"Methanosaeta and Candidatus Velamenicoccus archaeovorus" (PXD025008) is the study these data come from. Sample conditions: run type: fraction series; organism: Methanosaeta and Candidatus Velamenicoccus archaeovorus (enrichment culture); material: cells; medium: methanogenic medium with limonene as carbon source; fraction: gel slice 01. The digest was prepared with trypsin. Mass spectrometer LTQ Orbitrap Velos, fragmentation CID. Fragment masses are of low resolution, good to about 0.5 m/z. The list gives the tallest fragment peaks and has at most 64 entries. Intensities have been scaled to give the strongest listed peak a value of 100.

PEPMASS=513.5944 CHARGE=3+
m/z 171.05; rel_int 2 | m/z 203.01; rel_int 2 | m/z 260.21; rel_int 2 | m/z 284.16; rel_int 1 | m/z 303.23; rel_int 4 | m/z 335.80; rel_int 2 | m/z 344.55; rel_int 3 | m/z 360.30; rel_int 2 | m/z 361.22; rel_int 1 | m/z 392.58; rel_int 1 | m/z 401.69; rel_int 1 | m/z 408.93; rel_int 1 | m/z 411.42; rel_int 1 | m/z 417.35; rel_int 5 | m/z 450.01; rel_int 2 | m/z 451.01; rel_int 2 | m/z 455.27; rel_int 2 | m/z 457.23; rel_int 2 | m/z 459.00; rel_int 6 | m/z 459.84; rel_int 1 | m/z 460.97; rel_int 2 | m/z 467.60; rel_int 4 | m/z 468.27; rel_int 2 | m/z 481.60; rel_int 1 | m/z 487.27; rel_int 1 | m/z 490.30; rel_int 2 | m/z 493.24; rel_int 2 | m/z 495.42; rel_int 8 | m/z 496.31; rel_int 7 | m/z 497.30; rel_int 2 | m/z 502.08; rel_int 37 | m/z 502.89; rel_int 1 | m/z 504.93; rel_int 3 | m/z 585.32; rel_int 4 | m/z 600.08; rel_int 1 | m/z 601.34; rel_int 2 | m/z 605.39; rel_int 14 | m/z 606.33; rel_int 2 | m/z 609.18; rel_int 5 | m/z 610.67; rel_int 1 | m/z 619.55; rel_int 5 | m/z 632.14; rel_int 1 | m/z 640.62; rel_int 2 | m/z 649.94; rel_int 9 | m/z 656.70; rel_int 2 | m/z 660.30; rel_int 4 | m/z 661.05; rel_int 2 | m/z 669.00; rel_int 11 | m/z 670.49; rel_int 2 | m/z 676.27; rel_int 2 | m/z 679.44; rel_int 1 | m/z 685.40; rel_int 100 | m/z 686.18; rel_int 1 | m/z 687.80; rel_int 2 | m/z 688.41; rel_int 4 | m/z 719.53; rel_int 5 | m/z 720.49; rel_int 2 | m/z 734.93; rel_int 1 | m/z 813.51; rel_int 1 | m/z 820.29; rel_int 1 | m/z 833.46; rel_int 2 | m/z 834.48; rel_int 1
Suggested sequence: TTVTDTSNNPFTIK
Certainty: firm, 99%
Precursor mass error: -0.7 ppm
Share of listed intensity explained: 13%
Cleavages seen: 3 of 13
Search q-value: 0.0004
Peak identities:
| m/z | ion |
|---|---|
| 303.23 | y5^2+ |
| 417.35 | y7^2+ |
| 605.39 | y5 |
| 606.33 | y5 13C |
| 669.00 | y12^2+ |
| 833.46 | y7 |
| 834.48 | y7 13C |